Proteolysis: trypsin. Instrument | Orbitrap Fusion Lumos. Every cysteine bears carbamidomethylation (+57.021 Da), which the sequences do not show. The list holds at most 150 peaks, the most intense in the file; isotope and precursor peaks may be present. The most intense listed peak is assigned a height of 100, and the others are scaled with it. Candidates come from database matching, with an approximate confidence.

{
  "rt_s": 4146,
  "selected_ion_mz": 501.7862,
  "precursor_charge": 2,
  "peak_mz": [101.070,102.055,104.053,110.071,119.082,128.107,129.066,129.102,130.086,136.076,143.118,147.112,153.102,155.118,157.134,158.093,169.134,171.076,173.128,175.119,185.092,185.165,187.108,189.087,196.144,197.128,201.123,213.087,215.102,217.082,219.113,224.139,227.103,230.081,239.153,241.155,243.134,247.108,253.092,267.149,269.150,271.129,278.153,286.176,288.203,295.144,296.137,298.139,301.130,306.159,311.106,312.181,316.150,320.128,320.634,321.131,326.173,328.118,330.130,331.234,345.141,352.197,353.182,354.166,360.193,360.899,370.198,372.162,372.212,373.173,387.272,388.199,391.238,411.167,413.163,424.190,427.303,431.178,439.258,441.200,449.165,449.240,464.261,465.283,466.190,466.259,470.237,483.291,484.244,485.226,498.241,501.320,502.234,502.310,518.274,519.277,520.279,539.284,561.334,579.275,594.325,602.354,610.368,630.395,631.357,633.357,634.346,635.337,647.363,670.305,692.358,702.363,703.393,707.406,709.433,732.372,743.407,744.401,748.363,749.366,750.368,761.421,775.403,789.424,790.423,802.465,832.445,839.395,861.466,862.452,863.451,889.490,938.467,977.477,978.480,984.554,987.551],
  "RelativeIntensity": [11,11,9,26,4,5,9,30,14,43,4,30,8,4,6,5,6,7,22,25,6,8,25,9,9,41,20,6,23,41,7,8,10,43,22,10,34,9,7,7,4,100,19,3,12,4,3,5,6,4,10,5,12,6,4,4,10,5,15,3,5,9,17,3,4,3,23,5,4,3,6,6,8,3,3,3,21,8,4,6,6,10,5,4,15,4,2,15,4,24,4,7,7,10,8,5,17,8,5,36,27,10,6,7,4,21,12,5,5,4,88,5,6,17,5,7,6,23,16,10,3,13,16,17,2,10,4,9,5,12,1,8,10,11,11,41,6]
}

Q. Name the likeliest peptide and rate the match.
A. QIQIEIMK
Estimated confidence: high

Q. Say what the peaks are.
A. 101.07 a1, 102.06 immonium E, 104.05 immonium M, 129.10 y1-H2O, 130.09 y1-NH3, 147.11 y1, 224.14 b2-H2O, 278.15 y2, 352.20 b3-H2O, 353.18 b3-NH3, 372.21 y6-H2O 2+, 391.24 y3, 465.28 b4-H2O, 483.29 b4, 520.28 y4, 594.33 b5-H2O, 633.36 y5, 707.41 b6-H2O, 743.41 y6-H2O, 744.40 y6-NH3, 761.42 y6
Probable co-eluting peptide: YM(+15.99)LLCMR, 2+, precursor 501.73. Ions: 175.12 y1, 306.16 y2, 311.11 b2, 424.19 b3, 466.19 y3, 579.28 y4, 692.36 y5, 839.40 y6